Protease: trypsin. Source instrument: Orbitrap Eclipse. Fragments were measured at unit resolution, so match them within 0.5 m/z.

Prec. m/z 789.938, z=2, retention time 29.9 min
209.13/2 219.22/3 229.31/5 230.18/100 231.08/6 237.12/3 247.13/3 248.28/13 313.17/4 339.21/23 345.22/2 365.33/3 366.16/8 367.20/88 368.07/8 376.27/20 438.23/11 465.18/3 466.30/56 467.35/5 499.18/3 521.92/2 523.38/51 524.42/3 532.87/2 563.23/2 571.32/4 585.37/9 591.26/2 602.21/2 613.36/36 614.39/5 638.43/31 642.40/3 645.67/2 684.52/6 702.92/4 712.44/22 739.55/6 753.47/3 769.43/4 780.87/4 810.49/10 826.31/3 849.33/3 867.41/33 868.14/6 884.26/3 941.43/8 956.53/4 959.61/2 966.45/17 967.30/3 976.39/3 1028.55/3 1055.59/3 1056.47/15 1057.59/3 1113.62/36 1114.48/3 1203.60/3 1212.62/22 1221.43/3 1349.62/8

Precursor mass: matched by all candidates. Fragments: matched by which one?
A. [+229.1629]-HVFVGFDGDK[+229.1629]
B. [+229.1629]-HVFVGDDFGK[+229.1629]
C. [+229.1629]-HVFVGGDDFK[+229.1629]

(C)
Match counts for b and y ions: 13 for A, 14 for B and 19 for C.

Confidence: 99%
Peak assignments:
376.27 y1
523.38 y2
638.43 y3
753.47 y4
810.49 y5
867.41 y6
966.45 y7
1113.62 y8
1212.62 y9
367.20 b1
466.30 b2
613.36 b3
712.44 b4
769.43 b5
941.43 b7
1056.47 b8
1203.60 b9
849.33 y6-H2O
339.21 a1
438.23 a2
585.37 a3
684.52 a4
1028.55 a8
368.07 b1 13C
467.35 b2 13C
524.42 y2 13C
614.39 b3 13C
967.30 y7 13C
1057.59 b8 13C
1114.48 y8 13C